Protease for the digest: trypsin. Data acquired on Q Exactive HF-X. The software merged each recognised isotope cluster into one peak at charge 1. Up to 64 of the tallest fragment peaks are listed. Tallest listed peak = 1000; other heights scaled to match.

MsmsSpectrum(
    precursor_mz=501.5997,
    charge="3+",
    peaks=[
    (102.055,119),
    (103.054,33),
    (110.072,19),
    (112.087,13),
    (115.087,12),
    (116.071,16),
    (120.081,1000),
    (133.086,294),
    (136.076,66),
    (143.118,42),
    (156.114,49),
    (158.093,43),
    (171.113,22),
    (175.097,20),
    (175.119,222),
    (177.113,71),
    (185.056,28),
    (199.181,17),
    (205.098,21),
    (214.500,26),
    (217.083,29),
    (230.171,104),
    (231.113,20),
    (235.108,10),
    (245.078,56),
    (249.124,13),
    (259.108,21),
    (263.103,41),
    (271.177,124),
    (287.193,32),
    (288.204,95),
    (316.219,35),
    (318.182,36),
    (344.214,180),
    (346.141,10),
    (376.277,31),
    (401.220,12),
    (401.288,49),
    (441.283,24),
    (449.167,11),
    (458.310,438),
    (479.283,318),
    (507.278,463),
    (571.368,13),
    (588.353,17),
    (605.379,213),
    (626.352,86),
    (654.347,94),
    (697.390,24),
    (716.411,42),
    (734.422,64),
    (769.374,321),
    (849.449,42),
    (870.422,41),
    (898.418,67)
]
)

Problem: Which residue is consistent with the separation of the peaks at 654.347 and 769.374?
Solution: Gap: 115.027 | Match: aspartate (D) | Residue mass: 115.027

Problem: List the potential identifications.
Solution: (tmt)-GGYFDEFGIIR (confident)

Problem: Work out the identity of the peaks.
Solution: 102.055 -> immonium E, 112.087 -> immonium R-NH3, 120.081 -> immonium F, 136.076 -> immonium Y, 143.118 -> GI-CO internal, 158.093 -> y1-NH3, 171.113 -> GI internal, 175.119 -> y1, 205.098 -> FG internal, 217.083 -> DE-CO internal, 230.171 -> whole tag, 235.108 -> FD-CO internal, 245.078 -> DE internal, 263.103 -> FD internal, 271.177 -> y2-NH3, 287.193 -> b1, 288.204 -> y2, 316.219 -> a2, 318.182 -> FGI internal, 344.214 -> b2, 401.288 -> y3, 441.283 -> y4-NH3, 449.167 -> DEFG internal, 458.310 -> y4, 479.283 -> a3, 507.278 -> b3, 588.353 -> y5-NH3, 605.379 -> y5, 626.352 -> a4, 654.347 -> b4, 716.411 -> y6-H2O, 734.422 -> y6, 769.374 -> b5, 849.449 -> y7, 870.422 -> a6, 898.418 -> b6

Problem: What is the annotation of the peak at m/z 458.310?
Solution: m/z 458.310 is identified as y4, representing the last 4 residues (GIIR), charge 1+.